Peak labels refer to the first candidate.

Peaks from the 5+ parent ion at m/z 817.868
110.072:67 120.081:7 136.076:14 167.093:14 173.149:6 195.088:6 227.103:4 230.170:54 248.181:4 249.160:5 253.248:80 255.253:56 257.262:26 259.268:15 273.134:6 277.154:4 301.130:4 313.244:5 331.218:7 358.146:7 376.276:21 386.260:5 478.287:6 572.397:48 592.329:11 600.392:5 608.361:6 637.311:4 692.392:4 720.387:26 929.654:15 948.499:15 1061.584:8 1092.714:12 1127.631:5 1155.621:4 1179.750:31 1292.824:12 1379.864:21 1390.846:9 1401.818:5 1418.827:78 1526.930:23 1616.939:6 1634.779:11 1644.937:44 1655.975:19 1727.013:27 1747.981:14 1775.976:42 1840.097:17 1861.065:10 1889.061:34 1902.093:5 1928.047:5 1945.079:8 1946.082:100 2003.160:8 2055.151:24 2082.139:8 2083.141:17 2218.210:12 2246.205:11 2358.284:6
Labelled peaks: 376.276 [y1 +K[TMT6plex]], 572.397 [y3 +PV], 929.654 [y4 +K[TMT6plex]], 1092.714 [y5 +Y], 1179.750 [y6 +S], 1292.824 [y7 +I], 1379.864 [y8 +S], 1526.930 [y9 +F], 1655.975 [y10 +E], 1727.013 [y11 +A], 1840.097 [y12 +L], 2003.160 [y13 +Y], 331.218 [b1 +[TMT6plex]-T], 478.287 [b2 +F], 592.329 [b3 +N], 720.387 [b4 +Q], 948.499 [b6 +VE], 1061.584 [b7 +I], 1644.937 [b10 +K[TMT6plex]PE], 1775.976 [b11 +M], 1889.061 [b12 +I], 1946.082 [b13 +G], 2083.141 [b14 +H], 2246.205 [b15 +Y], 1401.818 [b8-NH3], 692.392 [a4], 1616.939 [a10], 1747.981 [a11], 1861.065 [a12], 2055.151 [a14], 2218.210 [a15], 167.093 [internal GH-CO], 195.088 [internal GH], 227.103 [internal PE], 249.160 [internal YL-CO], 273.134 [internal HY-CO], 277.154 [internal YL], 301.130 [internal HY], 358.146 [internal PEM], 600.392 [internal EIK[TMT6plex]], 608.361 [internal SYK[TMT6plex]], 110.072 [imm. H], 120.081 [imm. F], 136.076 [imm. Y], 230.170 [whole tag]
Sequence: [TMT6plex]-TFNQVEIK[TMT6plex]PEMIGHYLAEFSISYK[TMT6plex]PVK[TMT6plex]
Estimated confidence: 99%
PTMs: a TMT 6/10/11-plex tag on the N-terminus, a TMT 6/10/11-plex tag on K8, a TMT 6/10/11-plex tag on K24 and a TMT 6/10/11-plex tag on K27
Elemental formula: C180[13C]16H306N38[15N]4O49S
Calculated mass: 4084.2883 Da
Bond coverage: 22 of 26
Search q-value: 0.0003
Measured neutral mass: 4084.304 Da
Order not shown by the fragments: V5-E6, K8-E10, P25-V26

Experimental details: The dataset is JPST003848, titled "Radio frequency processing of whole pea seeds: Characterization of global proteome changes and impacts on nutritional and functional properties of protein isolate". Material from Lathyrus oleraceus subsp. oleraceus was analysed. Experimental condition: material: seed protein isolate. Digested with trypsin. MS/MS acquired on Q Exactive.